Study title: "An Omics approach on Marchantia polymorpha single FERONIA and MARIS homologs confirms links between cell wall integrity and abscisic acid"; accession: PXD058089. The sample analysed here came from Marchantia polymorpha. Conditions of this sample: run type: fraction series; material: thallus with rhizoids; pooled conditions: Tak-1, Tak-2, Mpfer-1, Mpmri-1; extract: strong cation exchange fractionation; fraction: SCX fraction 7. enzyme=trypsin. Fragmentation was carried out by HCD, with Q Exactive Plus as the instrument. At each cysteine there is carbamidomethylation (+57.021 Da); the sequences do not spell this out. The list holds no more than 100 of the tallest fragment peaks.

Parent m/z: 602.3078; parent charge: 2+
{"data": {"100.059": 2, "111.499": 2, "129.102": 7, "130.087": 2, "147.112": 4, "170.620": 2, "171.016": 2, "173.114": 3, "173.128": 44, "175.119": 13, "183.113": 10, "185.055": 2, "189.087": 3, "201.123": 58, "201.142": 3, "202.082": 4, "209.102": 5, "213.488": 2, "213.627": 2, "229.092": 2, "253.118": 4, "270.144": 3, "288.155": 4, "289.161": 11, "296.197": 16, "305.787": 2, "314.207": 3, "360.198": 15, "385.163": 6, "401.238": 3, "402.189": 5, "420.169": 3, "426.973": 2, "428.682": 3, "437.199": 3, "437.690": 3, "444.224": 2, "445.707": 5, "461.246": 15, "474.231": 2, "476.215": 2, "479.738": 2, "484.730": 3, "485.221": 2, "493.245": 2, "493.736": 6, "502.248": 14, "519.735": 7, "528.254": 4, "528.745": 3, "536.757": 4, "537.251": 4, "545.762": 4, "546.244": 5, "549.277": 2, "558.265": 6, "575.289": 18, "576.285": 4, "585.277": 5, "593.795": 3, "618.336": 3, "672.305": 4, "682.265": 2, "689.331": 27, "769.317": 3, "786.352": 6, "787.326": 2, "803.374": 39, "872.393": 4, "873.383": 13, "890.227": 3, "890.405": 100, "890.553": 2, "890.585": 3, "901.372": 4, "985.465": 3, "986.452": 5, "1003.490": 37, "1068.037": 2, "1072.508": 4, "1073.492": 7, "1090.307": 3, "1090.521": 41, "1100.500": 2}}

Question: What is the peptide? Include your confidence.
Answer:
1. ISLSNNNTANR (99%)

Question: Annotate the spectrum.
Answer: 173.128 (a2) | 175.119 (y1) | 183.113 (b2-18) | 201.123 (b2) | 202.082 (internal-SN) | 229.092 (internal-NN) | 270.144 (internal-SLS-18) | 288.155 (internal-SLS) | 289.161 (y2) | 296.197 (b3-18) | 314.207 (b3) | 360.198 (y3) | 401.238 (b4) | 402.189 (y7^2) | 444.224 (y4-17) | 445.707 (y8^2) | 461.246 (y4) | 493.245 (y9-18^2) | 493.736 (y9-17^2) | 502.248 (y9^2) | 536.757 (y10-18^2) | 537.251 (y10-17^2) | 545.762 (y10^2) | 558.265 (y5-17) | 575.289 (y5) | 593.795 (precursor-17^2) | 672.305 (y6-17) | 689.331 (y6) | 786.352 (y7-17) | 803.374 (y7) | 872.393 (y8-18) | 873.383 (y8-17) | 890.405 (y8) | 1003.490 (y9) | 1072.508 (y10-18) | 1073.492 (y10-17) | 1090.521 (y10)

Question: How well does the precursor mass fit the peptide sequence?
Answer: The calculated value is m/z 602.3075, and the resulting error is +0.6 ppm.